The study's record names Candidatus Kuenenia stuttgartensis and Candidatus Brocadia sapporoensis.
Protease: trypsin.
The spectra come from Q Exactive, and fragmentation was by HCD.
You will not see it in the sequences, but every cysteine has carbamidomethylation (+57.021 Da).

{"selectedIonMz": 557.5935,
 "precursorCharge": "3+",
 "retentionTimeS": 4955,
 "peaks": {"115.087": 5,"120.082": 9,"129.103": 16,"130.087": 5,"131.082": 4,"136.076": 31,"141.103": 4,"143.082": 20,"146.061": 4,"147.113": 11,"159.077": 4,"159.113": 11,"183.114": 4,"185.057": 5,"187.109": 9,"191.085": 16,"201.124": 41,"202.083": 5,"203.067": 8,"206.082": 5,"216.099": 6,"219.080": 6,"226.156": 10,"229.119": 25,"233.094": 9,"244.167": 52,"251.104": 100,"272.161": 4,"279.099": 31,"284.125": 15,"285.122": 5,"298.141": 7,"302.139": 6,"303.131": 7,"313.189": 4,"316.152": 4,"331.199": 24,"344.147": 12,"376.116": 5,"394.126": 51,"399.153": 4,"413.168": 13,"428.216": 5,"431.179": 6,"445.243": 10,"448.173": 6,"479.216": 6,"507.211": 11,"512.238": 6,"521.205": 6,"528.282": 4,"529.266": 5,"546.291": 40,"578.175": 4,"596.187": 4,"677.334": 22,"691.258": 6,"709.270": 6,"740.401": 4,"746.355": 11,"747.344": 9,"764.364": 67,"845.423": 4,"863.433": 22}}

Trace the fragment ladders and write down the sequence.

The precursor appears at m/z 557.5935 with charge 3+; its neutral mass is 1669.759 Da.

y series, C-terminal end first, starting from the mass of water plus a proton (19.018):
y1 147.113: +128.095 = K
y2 244.167: +97.054 = P
y3 331.199: +87.032 = S
y4 445.243: +114.044 = N
y5 546.291: +101.048 = T
y6 677.334: +131.043 = M
y7 764.364: +87.030 = S
y8 863.433: +99.069 = V
Spacing between the final y ion and MH+: 807.33 = residues not identified by this step

b series (read from the N-terminus; start 1.007, a proton):
b2 279.099: +278.092 = possibly D + Y, or F + M, or M + M(+15.99) (order not shown)
b3 394.126: +115.027 = D
b4 507.211: +113.085 = L/I
b6 709.270: +202.059 = possibly A + M, or D + S (order not shown)

b 709.270 plus y 863.433 differs from the neutral mass plus two protons by 99.07 = V

Together the steps give [gap 278.092]DL[gap 202.059]VVSMTNSPK, with each open stretch written as its mass. Any L could be I.

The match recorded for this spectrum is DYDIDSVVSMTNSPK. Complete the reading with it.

DY accounts for the 278.092 gap (calc. 278.090).
DS accounts for the 202.059 gap (calc. 202.059).
Calculated mass 1669.751 Da; observed 1669.759 Da.

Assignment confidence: 0.99
Fragment matches: y1-18 = 129.103, y1-17 = 130.087, Imm-Y = 136.076, y1 = 147.113, int SV-28 = 159.113, int DS-18 = 185.057, int SV = 187.109, int SM-28 = 191.085, int DI-28 = 201.124, int NS = 202.083, int DS = 203.067, int TN = 216.099, int SM = 219.080, y2-18 = 226.156, int DI = 229.119, y2 = 244.167, a2 = 251.104, b2 = 279.099, int DSV-18 = 284.125, int TNS-18 = 285.122, int IDS-18 = 298.141, int DSV = 302.139, int TNS = 303.131, y3-18 = 313.189, int IDS = 316.152, y3 = 331.199, int DID = 344.147, b3-18 = 376.116, b3 = 394.126, y4-17 = 428.216, int DIDS = 431.179, y4 = 445.243, a4 = 479.216, b4 = 507.211, y5-18 = 528.282, y5-17 = 529.266, y5 = 546.291, y6 = 677.334, b6-18 = 691.258, b6 = 709.270, y7-18 = 746.355, y7-17 = 747.344, y7 = 764.364, y8-18 = 845.423, y8 = 863.433